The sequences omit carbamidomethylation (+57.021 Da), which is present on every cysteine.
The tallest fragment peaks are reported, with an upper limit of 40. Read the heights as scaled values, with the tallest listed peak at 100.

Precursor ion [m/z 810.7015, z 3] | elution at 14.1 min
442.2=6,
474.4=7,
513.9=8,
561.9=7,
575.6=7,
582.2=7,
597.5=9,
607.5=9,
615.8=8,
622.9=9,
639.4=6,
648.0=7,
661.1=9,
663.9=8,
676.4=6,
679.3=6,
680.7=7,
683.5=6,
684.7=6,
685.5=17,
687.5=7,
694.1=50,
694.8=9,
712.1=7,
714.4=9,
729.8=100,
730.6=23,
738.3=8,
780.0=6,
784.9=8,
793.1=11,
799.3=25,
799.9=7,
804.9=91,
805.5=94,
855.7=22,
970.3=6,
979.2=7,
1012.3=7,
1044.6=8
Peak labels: 729.8: y19+++, 804.9: precursor-H2O+++, 694.1: y12++ or b12++, 979.2: b17++, 474.4: y4
Leading candidate: QDFGQQPQDGRENQGRDNQGR
Conf.: 60%

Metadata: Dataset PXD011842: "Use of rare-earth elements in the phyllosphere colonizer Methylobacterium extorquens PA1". Organism of origin: Methylorubrum extorquens PA1. The sample: strain: PA1; material: bacterial cells. The sample was digested using trypsin. MS/MS on Orbitrap Fusion, fragmentation by HCD. Fragment masses are of low resolution, good to about 0.5 m/z.